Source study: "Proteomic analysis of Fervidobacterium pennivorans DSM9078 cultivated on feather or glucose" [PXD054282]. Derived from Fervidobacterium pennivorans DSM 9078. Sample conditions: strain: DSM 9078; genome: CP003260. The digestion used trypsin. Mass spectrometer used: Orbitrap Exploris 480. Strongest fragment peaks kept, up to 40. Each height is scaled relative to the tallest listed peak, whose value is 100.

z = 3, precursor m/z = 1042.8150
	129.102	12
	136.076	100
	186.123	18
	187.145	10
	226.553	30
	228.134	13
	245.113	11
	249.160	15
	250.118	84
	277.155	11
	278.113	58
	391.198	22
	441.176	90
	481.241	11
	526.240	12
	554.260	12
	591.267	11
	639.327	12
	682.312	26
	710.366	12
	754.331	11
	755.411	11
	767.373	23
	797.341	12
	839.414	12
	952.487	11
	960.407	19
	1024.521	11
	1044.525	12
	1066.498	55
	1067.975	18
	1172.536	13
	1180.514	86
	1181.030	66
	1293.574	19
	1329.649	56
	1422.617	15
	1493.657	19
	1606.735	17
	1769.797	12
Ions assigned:
129.102  y1-H2O
136.076  Imm-Y
228.134  int. IN
249.160  int. YI-CO
250.118  a2
277.155  int. YI
278.113  b2
391.198  int. YIN
441.176  b3
481.241  y4
526.240  int. PGAHY
554.260  b4
591.267  int. PMPGAH
639.327  int. PGAHYL
682.312  y6
767.373  b6
797.341  y7
960.407  y8
1066.498  y19²⁺
1293.574  y11
1422.617  y12
1493.657  y13
1606.735  y14
1769.797  y15
Possible identities:
1) NYYINVPMPGAHYLAELGYYDSNGNYK - 99%
Molecular formula: C144H200N34O43S | Calculated mass: 3125.4229 Da | Precursor mass error: +0.1 ppm | Cleavages seen: 14 of 26 | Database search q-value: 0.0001 | Organism: Fervidobacterium pennivorans | Precursor neutral mass: 3125.423 Da | Stretches of unproven order: N1-Y2, N5-V6, P7-M8, P9-H12, L17-Y19, S22-N23, G24-K27